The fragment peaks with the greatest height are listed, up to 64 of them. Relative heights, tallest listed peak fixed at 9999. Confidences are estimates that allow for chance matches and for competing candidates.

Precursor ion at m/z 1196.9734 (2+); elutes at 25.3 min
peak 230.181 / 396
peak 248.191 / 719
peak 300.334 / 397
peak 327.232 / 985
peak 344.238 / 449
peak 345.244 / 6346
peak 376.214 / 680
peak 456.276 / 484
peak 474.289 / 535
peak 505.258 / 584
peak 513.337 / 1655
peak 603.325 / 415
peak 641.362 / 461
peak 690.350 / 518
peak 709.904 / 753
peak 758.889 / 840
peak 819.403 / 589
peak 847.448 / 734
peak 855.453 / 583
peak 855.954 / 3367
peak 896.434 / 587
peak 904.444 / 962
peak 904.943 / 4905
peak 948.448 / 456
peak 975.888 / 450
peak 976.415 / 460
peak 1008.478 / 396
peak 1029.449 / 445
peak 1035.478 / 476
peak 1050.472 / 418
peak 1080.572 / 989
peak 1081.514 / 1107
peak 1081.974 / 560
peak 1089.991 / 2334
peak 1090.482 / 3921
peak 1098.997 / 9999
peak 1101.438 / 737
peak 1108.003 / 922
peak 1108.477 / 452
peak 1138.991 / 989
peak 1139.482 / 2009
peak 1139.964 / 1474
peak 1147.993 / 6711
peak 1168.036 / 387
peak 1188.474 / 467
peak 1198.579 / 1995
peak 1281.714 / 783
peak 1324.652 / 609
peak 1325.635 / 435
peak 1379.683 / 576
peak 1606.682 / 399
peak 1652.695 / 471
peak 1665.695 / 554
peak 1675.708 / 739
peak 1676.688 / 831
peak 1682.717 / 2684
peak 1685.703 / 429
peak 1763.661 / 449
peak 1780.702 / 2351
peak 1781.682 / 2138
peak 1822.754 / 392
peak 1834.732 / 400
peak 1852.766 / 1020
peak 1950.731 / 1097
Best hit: NK[Label:2H(4)]EES[Phospho]S[Phospho]DDEDK[Label:2H(4)]ESEEEPPK[Label:2H(4)]
Conf.: 99%
Chemical formula: C88H127[2H]12N23O50P2
Bond coverage: 11 of 18
Protein: Protein DEK (DEK, P35659)
Residues: 239-257
Measured neutral mass: 2391.932 Da
Residues whose order the peaks leave open: K2-E3, S5-D8, E9-D10, S13-E14, P18-K19
Marked peaks:
248.191 y2
345.244 y3
474.289 y4
603.325 y5
819.403 y7
948.448 y8
1080.572 y9
1324.652 y11
1139.964 y18^2
376.214 b3
505.258 b4
230.181 y2-H2O
327.232 y3-H2O
456.276 y4-H2O
1950.731 b16-H3PO4
1147.993 p-H3PO4^2
1188.474 p-NH3^2

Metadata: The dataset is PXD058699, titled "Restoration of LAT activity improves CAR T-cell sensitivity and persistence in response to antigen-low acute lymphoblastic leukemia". Sample species: Homo sapiens. Experimental condition: strain: Jurkat (CD22BBz CAR clone) co-incubated with NALM6; material: cells; time: 15 min co-incubation; extract: phosphopeptides (TiO2 and Fe-NTA enrichment); fraction: high pH fraction 11. The protein sample was treated with trypsin for digestion. Spectra were recorded on Q Exactive HF-X using HCD fragmentation.